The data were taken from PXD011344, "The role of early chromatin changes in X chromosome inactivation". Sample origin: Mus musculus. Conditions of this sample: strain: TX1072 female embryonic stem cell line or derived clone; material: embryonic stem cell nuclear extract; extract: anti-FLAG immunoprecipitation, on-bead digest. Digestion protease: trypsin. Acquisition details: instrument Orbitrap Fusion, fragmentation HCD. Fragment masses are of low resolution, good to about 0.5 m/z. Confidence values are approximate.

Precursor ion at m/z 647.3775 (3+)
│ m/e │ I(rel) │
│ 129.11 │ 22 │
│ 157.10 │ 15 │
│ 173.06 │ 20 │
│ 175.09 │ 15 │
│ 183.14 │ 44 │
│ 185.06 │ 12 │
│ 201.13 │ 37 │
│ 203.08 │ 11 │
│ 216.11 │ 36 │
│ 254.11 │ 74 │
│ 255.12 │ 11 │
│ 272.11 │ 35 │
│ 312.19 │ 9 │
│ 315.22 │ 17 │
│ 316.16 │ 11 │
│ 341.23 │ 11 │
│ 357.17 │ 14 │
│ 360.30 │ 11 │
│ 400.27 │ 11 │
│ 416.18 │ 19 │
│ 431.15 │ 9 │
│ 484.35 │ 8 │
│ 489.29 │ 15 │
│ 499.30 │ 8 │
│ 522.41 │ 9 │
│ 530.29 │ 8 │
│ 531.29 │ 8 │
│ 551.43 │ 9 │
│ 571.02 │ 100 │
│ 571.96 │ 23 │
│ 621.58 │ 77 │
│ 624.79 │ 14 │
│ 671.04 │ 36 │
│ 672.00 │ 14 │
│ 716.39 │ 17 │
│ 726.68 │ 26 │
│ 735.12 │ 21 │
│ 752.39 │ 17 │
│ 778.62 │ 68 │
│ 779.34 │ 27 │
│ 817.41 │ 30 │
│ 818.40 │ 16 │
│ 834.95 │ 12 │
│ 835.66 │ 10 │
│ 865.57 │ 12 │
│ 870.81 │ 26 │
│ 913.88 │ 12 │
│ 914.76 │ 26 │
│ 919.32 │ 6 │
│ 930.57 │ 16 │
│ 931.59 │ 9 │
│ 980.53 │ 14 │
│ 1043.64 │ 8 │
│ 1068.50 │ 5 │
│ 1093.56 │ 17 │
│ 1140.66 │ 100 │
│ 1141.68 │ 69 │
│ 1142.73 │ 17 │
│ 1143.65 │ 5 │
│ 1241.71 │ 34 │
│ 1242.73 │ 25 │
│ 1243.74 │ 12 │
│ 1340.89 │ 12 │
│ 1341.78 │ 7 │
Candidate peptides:
  LSALSQVTPLLTNIEKGR (prob. 99%)
Modifications: none
Molecular formula: C85H150N24O27
Theoretical neutral mass: 1939.1102 Da
Intensity explained: 67%
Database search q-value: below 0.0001
Source protein: LINE-1 type transposase domain-containing protein 1 (L1td1, Q587J6)
Neutral mass: 1939.111 Da
Peak annotations:
- y1-18, 157.10
- a2, 173.06
- y1, 175.09
- b2-18, 183.14
- b2, 201.13
- b3-18, 254.11
- b3, 272.11
- y3, 360.30
- y4, 489.29
- y9^2, 522.41
- y10^2, 571.02
- y11^2, 621.58
- y12^2, 671.04
- y6, 716.39
- y13^2, 735.12
- y14^2, 778.62
- y7, 817.41
- y7 isotope, 818.40
- y15^2, 834.95
- y16^2, 870.81
- y17^2, 913.88
- y8, 930.57
- y8 isotope, 931.59
- y9, 1043.64
- y10, 1140.66
- y10 isotope, 1141.68
- y11, 1241.71
- y11 isotope, 1242.73
- y12, 1340.89
- y12 isotope, 1341.78